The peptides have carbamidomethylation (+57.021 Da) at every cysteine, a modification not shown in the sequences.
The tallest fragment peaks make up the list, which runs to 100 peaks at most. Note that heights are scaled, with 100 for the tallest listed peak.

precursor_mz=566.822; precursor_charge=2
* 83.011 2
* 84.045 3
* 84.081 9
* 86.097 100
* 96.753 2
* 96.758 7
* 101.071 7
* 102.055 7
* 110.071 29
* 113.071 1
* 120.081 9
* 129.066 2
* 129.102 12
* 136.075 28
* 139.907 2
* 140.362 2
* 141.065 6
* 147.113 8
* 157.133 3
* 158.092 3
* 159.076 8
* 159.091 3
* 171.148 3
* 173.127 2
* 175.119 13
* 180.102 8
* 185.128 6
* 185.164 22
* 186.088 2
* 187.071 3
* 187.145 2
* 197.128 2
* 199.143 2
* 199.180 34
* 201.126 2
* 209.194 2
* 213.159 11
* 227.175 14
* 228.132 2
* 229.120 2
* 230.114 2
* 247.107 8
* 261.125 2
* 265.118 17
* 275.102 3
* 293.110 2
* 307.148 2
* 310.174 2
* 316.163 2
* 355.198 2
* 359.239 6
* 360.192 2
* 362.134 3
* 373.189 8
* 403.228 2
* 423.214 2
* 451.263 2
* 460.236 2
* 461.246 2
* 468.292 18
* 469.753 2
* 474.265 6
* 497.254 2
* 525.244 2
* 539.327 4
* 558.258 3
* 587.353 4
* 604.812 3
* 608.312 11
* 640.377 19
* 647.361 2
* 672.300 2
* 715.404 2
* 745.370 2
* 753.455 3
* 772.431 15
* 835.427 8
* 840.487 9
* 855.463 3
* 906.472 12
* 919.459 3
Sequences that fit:
* ILASTMLGQAK (0.95)
Modifications: none
Source protein: Multifunctional fusion protein (TRIADDRAFT_26837, B3S075)
Marked peaks:
y1	147.11
y4	403.23
y6	647.36
y8	835.43
y9	906.47
b2	227.18
y1-H2O	129.10
y2-NH3	201.13
a2	199.18
Q-NH3 immonium	84.05
K-NH3 immonium	84.08
L/I immonium	86.10
Q immonium	101.07
Looks chimeric with: VLM[Oxidation]GQIDLAR/2 at m/z 566.31, with y1 175.12, b2 213.16, y3 359.24, b3 360.19, y4 474.27, y5 587.35, y6 715.40, y7 772.43, y8 919.46

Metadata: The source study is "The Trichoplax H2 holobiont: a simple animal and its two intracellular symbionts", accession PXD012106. Origin (species): Trichoplax sp. H2. The proteins underwent trypsin digestion. Data were collected with HCD fragmentation on Q Exactive.